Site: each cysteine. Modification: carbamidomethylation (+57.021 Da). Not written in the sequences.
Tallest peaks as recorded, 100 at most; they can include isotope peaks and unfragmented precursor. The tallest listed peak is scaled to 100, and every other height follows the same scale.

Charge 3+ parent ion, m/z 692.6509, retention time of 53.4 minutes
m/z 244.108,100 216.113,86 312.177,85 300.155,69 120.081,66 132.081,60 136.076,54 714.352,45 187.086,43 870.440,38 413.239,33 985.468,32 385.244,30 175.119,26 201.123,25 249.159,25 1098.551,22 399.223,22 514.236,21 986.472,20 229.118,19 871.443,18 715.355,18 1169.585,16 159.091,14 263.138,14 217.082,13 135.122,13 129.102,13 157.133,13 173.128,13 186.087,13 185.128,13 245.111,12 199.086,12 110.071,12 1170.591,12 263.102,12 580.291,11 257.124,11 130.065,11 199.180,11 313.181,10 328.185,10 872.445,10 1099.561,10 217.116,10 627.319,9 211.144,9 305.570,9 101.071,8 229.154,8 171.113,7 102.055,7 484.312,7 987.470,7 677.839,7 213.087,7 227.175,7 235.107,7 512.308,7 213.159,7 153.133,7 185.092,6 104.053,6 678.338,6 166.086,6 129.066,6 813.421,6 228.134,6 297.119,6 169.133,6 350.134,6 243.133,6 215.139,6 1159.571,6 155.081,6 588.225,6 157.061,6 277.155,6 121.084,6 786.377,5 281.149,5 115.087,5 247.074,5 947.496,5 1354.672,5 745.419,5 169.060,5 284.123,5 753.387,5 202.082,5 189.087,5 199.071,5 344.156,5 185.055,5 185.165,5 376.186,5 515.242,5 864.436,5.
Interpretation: GWFDSEGQALDGVSISDHR
Confidence in the match: 0.99
Competing matches: none close
PTMs: none
Formula: C89H130N26O32
Mass error: -1.7 ppm
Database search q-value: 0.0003
Protein match: Replication protein A 70 kDa DNA-binding subunit (Rpa1, Q8VEE4)
Organism: Mus musculus
Measured neutral mass: 2074.931 Da
Order taken from the database: G1-W2, F3-E6, G7-Q8, S16-D17
Annotation: 101.071 -> imm. Q, 102.055 -> imm. E, 110.071 -> imm. H, 120.081 -> imm. F, 121.084 -> imm. F iso1, 159.091 -> imm. W, 175.119 -> y1, 216.113 -> a2, 217.116 -> a2 iso1, 244.108 -> b2, 245.111 -> b2 iso1, 257.124 -> GQA internal, 300.155 -> ALD internal, 312.177 -> y2, 313.181 -> y2 iso1, 350.134 -> FDS internal, 514.236 -> y4, 515.242 -> y4 iso1, 627.319 -> y5, 677.839 -> y13++, 678.338 -> y13++ iso1, 714.352 -> y6, 715.355 -> y6 iso1, 813.421 -> y7, 870.440 -> y8, 871.443 -> y8 iso1, 872.445 -> y8 iso2, 985.468 -> y9, 986.472 -> y9 iso1, 987.470 -> y9 iso2, 1098.551 -> y10, 1099.561 -> y10 iso1, 1169.585 -> y11, 1170.591 -> y11 iso1, 1354.672 -> y13

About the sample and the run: Sampled organism(s): Mus musculus. Sample details: treatment: pulsed SILAC heavy lysine diet. Digested with trypsin. Fragmented by HCD.